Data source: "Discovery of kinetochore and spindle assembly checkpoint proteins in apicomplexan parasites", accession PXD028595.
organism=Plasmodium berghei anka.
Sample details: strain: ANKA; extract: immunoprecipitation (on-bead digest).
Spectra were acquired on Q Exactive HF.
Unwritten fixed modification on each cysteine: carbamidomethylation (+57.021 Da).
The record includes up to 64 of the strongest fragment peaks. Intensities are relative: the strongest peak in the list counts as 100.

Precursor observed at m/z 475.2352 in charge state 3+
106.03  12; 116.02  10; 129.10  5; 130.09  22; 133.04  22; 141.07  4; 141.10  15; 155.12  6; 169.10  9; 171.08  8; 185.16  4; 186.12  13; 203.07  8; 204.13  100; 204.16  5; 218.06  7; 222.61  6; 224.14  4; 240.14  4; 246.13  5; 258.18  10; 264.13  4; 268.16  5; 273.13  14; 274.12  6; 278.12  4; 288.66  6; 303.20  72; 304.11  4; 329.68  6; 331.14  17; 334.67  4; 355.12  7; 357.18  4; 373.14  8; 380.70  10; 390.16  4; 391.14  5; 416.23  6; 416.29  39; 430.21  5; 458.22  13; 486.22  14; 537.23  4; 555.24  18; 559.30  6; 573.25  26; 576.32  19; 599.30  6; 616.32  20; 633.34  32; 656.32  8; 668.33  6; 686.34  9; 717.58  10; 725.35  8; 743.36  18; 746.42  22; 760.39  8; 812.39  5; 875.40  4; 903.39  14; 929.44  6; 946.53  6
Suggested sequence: no peptide assigned
Observed mass: 1422.684 Da